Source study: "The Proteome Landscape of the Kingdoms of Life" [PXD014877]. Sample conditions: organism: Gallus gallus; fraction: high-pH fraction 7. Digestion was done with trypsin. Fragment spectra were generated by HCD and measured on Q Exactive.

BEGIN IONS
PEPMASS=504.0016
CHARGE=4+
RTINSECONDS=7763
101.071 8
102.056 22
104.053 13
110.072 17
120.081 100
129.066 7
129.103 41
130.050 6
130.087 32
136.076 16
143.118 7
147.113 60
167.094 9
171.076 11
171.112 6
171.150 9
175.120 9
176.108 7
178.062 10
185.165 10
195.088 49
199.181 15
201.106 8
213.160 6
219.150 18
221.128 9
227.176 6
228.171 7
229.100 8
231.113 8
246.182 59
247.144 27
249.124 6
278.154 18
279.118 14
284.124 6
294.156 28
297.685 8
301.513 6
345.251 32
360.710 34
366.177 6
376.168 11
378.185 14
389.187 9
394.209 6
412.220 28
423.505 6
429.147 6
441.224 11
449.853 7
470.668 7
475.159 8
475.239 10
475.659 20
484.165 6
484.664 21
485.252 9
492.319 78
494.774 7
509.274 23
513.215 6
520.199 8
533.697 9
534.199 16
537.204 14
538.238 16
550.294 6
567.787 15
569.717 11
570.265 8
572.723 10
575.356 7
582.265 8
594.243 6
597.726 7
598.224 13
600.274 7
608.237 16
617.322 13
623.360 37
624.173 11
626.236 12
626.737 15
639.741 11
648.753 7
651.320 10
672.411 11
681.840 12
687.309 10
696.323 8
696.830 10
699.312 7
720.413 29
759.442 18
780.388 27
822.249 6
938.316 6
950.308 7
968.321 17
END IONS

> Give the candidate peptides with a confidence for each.
KPGEPIDLHM[Oxidation]VEIMEMK
Confidence: 0.99

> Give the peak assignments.
147.11 y1 +K, 278.15 y2 +M, 538.24 y4 +ME, 651.32 y5 +I, 582.27 y9^2, 696.32 y11^2 +DL, 412.22 b4, 509.27 b5 +P, 567.79 b10^2, 617.32 b11^2 +V, 681.84 b12^2 +E, 129.10 y1-18, 130.09 y1-17, 389.19 y3-18, 394.21 b4-18, 284.12 PGE internal, 366.18 DLH internal, 513.22 DLHM[Oxidation] internal, 102.06 immonium E, 104.05 immonium M, 110.07 immonium H, 696.83 y11^2 13C